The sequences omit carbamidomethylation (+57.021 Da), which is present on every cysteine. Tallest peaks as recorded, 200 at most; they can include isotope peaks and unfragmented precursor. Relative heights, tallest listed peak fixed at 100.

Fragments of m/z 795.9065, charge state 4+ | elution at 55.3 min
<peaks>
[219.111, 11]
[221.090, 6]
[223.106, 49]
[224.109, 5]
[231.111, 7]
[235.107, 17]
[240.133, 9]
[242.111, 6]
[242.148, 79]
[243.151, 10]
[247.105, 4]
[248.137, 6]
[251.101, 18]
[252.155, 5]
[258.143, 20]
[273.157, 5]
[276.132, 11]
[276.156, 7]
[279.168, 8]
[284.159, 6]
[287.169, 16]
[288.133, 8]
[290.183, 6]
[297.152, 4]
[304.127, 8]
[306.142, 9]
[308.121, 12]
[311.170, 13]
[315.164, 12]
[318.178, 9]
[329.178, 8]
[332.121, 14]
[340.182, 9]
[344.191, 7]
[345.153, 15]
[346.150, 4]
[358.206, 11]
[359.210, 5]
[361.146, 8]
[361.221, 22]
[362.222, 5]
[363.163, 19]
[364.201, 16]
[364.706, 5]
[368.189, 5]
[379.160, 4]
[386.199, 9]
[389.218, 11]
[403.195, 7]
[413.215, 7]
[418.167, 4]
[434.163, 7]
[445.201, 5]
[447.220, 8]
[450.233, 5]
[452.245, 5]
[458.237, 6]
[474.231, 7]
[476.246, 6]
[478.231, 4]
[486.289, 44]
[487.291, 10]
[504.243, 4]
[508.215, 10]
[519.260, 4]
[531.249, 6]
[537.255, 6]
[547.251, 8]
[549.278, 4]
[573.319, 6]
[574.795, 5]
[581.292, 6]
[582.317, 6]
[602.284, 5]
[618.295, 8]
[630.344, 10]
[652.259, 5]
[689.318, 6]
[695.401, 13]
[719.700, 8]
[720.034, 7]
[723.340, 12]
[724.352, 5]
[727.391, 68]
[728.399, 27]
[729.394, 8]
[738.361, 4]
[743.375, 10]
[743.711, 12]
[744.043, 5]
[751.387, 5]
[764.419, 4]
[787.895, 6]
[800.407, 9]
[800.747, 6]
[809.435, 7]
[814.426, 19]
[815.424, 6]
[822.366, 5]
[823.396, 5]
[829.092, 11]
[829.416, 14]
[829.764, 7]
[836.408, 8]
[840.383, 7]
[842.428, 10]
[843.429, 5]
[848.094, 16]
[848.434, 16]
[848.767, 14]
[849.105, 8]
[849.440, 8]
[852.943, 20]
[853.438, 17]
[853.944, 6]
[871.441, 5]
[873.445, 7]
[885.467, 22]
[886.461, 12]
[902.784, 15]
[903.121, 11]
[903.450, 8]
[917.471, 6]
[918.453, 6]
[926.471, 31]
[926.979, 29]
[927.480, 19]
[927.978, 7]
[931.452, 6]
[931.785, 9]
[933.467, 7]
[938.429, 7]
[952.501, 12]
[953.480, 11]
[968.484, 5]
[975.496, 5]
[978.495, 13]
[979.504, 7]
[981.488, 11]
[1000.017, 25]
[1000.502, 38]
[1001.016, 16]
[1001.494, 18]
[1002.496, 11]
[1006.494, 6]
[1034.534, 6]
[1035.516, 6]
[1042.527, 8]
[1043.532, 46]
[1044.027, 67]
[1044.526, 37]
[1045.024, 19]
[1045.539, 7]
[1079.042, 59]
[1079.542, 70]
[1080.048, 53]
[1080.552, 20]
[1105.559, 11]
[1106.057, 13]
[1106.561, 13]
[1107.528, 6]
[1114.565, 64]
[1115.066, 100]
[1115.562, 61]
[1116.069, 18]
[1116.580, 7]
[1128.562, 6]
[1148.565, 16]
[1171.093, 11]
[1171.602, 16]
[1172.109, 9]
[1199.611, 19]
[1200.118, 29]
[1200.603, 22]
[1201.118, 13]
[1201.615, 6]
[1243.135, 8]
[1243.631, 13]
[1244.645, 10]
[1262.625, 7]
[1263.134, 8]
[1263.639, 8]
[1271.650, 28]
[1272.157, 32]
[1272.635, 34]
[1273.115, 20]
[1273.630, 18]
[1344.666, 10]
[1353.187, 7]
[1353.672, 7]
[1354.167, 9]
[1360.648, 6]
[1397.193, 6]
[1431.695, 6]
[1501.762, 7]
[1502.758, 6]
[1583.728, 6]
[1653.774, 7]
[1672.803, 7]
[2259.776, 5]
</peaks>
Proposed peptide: IGAFSYGSGLAASFFSFRVSKDASPGSPLEK, 99%
Chemical formula: C146H218N36O44
Theoretical neutral mass: 3179.5928 Da
Bonds covered: 24 of 30
Stretches of unproven order: I1-A3, F17-S20, E30-K31
Peak identities: AF internal (219.111), YG internal (221.090), SY-CO internal (223.106), SY-CO internal isotope (224.109), FS internal (235.107), SPG internal (242.111), b3 (242.148), b3 isotope (243.151), SY internal (251.101), y2-H2O (258.143), GAF internal (276.132), y2 (276.156), y5++ (287.169), AFS-H2O internal (288.133), AFS internal (306.142), SYG internal (308.121), KDA internal (315.164), SGLA internal (329.178), a4 (361.221), a4 isotope (362.222), GAFS internal (363.163), y7++ (364.201), y7++ isotope (364.706), b4 (389.218), PGSPL internal (452.245), b5-H2O (458.237), b5 (476.246), y4 (486.289), y4 isotope (487.291), y5 (573.319), PGSPLE internal (581.292), y6 (630.344), y20+++ (719.700), y20+++ isotope (720.034), y7 (727.391), y7 isotope (728.399), y21+++ (743.375), y21+++ isotope (743.711), y21+++ 2nd isotope (744.043), y15++ (809.435), y8 (814.426), y8 isotope (815.424), b9-H2O (822.366), y24+++ (829.092), b9 (840.383), y25+++ (848.094), y25+++ isotope (848.434), y25+++ 2nd isotope (848.767), y25+++ 3rd isotope (849.105), y16++ (852.943), y16++ isotope (853.438), y16++ 2nd isotope (853.944), y9 (885.467), y17-H2O++ (917.471), y17++ (926.471), y17++ isotope (926.979), y17++ 2nd isotope (927.480), y17++ 3rd isotope (927.978), b28+++ (931.452), b28+++ isotope (931.785), b10 (953.480), y18++ (1000.017), y10 (1000.502), b11-H2O (1006.494), y19-H2O++ (1034.534), y19++ (1043.532), y19++ isotope (1044.027), y19++ 2nd isotope (1044.526), y19++ 3rd isotope (1045.024), y20++ (1079.042), y20++ isotope (1079.542), y20++ 2nd isotope (1080.048), y20++ 3rd isotope (1080.552), y21-H2O++ (1105.559), y21-H2O++ isotope (1106.057), y21-H2O++ 2nd isotope (1106.561), y21++ (1114.565), y21++ isotope (1115.066), y21++ 2nd isotope (1115.562), y21++ 3rd isotope (1116.069), y11 (1128.562), b22++ (1148.565), y22++ (1171.093), y22++ isotope (1171.602), y22++ 2nd isotope (1172.109), y23++ (1199.611), y23++ isotope (1200.118), y24++ (1243.135), y24++ isotope (1243.631), y25-H2O++ (1262.625), y25-H2O++ isotope (1263.134), y25-H2O++ 2nd isotope (1263.639), y25++ (1271.650), y25++ isotope (1272.157), y26-NH3++ (1344.666), y26++ (1353.187)

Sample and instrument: The proteins underwent trypsin digestion. MS/MS fragmentation: HCD.